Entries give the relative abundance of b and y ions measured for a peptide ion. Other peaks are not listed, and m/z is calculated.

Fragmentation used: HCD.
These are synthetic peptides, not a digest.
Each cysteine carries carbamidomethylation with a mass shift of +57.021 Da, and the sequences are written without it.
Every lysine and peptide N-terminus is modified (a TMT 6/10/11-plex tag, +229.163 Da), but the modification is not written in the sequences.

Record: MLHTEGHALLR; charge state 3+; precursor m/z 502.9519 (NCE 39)
[175.119,53] (y(1))
[288.203,9] (y(2))
[305.195,17] (y(5)++)
[306.180,35] (b(3)++)
[333.706,27] (y(6)++)
[356.704,17] (b(4)++)
[361.211,58] (b(1))
[398.227,15] (y(7)++)
[401.287,17] (y(3))
[421.226,4] (b(5)++)
[448.751,4] (y(8)++)
[449.736,5] (b(6)++)
[472.324,60] (y(4))
[474.295,100] (b(2))
[517.281,4] (y(9)++)
[518.266,14] (b(7)++)
[553.784,6] (b(8)++)
[609.383,16] (y(5))
[611.354,22] (b(3))
[666.405,47] (y(6))
[712.401,4] (b(4))
[795.447,26] (y(7))
[841.444,7] (b(5))
[896.495,21] (y(8))
[898.465,7] (b(6))

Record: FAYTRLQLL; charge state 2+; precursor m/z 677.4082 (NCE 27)
[132.102,4] (y(1))
[245.186,22] (y(2))
[373.245,4] (y(3))
[377.239,42] (b(1))
[434.748,27] (b(5)++)
[448.276,27] (b(2))
[491.290,11] (b(6)++)
[555.319,45] (b(7)++)
[611.339,21] (b(3))
[611.861,100] (b(8)++)
[642.430,6] (y(5))
[712.387,5] (b(4))
[743.477,9] (y(6))
[906.541,14] (y(7))
[977.578,29] (y(8))
[1109.630,3] (b(7))

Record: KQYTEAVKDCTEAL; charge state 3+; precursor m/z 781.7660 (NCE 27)
[132.102,16] (y(1))
[203.139,22] (y(2))
[294.218,16] (b(1)++)
[358.247,30] (b(2)++)
[433.229,8] (y(4))
[439.779,51] (b(3)++)
[490.302,49] (b(4)++)
[554.824,100] (b(5)++)
[587.428,14] (b(1))
[590.342,76] (b(6)++)
[593.260,5] (y(5))
[639.877,65] (b(7)++)
[818.505,65] (b(8)++)
[876.019,30] (b(9)++)
[1065.545,38] (y(7))
[1071.079,22] (b(12)++)
[1164.613,16] (y(8))
[1235.650,19] (y(9))
[1465.741,8] (y(11))

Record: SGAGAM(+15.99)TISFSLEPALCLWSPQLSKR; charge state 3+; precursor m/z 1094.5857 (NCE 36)
[175.119,25] (y(1))
[310.208,3] (y(3)++)
[317.202,14] (b(1))
[366.750,5] (y(4)++)
[374.224,11] (b(2))
[445.261,24] (b(3))
[522.822,22] (y(7)++)
[532.377,6] (y(2))
[573.319,52] (b(5))
[615.861,19] (y(8)++)
[619.409,14] (y(3))
[672.404,11] (y(9)++)
[720.355,33] (b(6))
[732.493,8] (y(4))
[752.419,16] (y(10)++)
[808.961,14] (y(11)++)
[821.402,43] (b(7))
[844.479,5] (y(12)++)
[860.552,3] (y(5))
[893.006,100] (y(13)++)
[934.487,43] (b(8))
[957.604,86] (y(6))
[1014.069,6] (y(15)++)
[1021.519,24] (b(9))
[1044.636,78] (y(7))
[1057.585,11] (y(16)++)
[1131.119,5] (y(17)++)
[1168.587,13] (b(10))
[1174.635,16] (y(18)++)
[1230.716,67] (y(8))
[1255.619,13] (b(11))
[1281.701,3] (y(20)++)
[1343.800,29] (y(9))
[1368.703,10] (b(12))
[1497.746,29] (b(13))
[1503.830,40] (y(10))
[1554.319,2] (b(25)++)
[1616.914,14] (y(11))
[1665.836,2] (b(15))
[1687.952,10] (y(12))
[1785.004,59] (y(13))
[1914.047,8] (y(14))

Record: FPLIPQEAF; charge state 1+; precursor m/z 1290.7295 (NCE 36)
[166.086,2] (y(1))
[377.239,70] (b(1))
[474.291,33] (b(2))
[587.375,100] (b(3))
[591.277,9] (y(5))
[700.460,26] (b(4))
[925.571,1] (b(6))

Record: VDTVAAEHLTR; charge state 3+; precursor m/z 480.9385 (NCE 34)
[175.119,16] (y(1))
[263.658,44] (y(4)++)
[276.167,19] (y(2))
[328.180,7] (y(5)++)
[329.239,8] (b(1))
[363.698,16] (y(6)++)
[389.251,45] (y(3))
[399.217,18] (y(7)++)
[444.266,39] (b(2))
[448.751,1] (y(8)++)
[526.310,61] (y(4))
[526.782,8] (b(8)++)
[545.313,100] (b(3))
[556.788,1] (y(10)++)
[583.324,2] (b(9)++)
[644.382,59] (b(4))
[655.352,32] (y(5))
[715.419,39] (b(5))
[726.389,39] (y(6))
[786.456,19] (b(6))
[797.426,41] (y(7))
[896.495,2] (y(8))
[915.498,15] (b(7))
[1112.569,2] (y(10))

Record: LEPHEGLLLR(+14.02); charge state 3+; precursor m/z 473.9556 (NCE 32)
[189.135,16] (y(1))
[302.219,5] (y(2))
[343.254,17] (b(1))
[353.708,39] (b(4)++)
[415.303,11] (y(3))
[418.229,20] (b(5)++)
[426.259,25] (y(7)++)
[446.740,22] (b(6)++)
[472.297,100] (b(2))
[474.785,31] (y(8)++)
[503.282,9] (b(7)++)
[528.387,8] (y(4))
[559.824,3] (b(8)++)
[569.350,46] (b(3))
[585.408,69] (y(5))
[706.409,5] (b(4))
[714.451,74] (y(6))
[851.510,8] (y(7))
[948.562,2] (y(8))

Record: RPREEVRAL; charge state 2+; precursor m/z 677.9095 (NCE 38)
[359.240,5] (y(3))
[386.271,52] (b(1))
[458.309,100] (y(4))
[485.277,5] (y(8)++)
[576.844,59] (b(7)++)
[587.351,26] (y(5))
[612.362,26] (b(8)++)
[639.425,33] (b(3))
[716.394,11] (y(6))
[768.468,11] (b(4))
[897.510,21] (b(5))
[969.548,48] (y(8))

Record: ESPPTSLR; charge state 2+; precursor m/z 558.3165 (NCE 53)
[175.119,60] (y(1))
[288.203,6] (y(2))
[359.213,49] (b(1))
[375.235,5] (y(3))
[446.245,100] (b(2))
[476.283,2] (y(4))
[543.298,4] (b(3))
[573.336,6] (y(5))
[670.388,7] (y(6))
[741.398,3] (b(5))
[757.420,6] (y(7))

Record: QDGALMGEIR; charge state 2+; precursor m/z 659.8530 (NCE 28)
[175.119,36] (y(1))
[288.203,100] (y(2))
[358.229,18] (b(1))
[473.256,57] (b(2))
[474.267,13] (y(4))
[530.277,2] (b(3))
[601.314,10] (b(4))
[605.308,4] (y(5))
[714.398,17] (b(5))
[845.439,12] (b(6))
[846.450,42] (y(8))
[902.460,5] (b(7))
[961.477,10] (y(9))
[1031.503,50] (b(8))
[1144.587,8] (b(9))